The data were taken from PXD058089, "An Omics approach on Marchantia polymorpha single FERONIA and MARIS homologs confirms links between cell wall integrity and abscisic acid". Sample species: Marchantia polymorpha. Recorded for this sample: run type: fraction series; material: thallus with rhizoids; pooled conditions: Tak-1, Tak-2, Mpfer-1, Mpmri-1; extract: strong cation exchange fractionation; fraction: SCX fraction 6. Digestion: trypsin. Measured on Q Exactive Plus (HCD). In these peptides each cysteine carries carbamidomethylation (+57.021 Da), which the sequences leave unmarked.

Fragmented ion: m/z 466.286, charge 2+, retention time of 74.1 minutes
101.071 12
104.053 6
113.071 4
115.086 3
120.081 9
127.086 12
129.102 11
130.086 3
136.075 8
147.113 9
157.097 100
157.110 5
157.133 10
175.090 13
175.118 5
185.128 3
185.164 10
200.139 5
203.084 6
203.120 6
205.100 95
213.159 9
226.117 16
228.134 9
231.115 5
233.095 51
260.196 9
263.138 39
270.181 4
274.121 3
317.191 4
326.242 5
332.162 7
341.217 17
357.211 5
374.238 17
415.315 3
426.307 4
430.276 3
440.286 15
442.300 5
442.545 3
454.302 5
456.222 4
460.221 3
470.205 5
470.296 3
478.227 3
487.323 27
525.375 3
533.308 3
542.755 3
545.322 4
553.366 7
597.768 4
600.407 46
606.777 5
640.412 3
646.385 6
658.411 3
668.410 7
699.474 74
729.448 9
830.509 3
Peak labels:
104.053,imm. M
129.102,y1-H2O
130.086,y1-NH3
147.113,y1
185.164,VI-CO internal
200.139,LN-CO internal
203.120,MV-CO internal
205.100,a2
213.159,VI internal
228.134,LN internal
231.115,MV internal
233.095,b2
260.196,y2
326.242,VIL internal
332.162,b3
341.217,ILN internal
357.211,y3-NH3
374.238,y3
440.286,VILN internal
454.302,ILNI internal
470.296,y4-NH3
487.323,y4
600.407,y5
699.474,y6
830.509,y7
ID: TMVILNIK
How sure: very high
Theoretical neutral mass: 930.5572 Da
Share of listed intensity explained: 57%
Bonds covered: 7 of 7
Order not fixed by the main ion series: none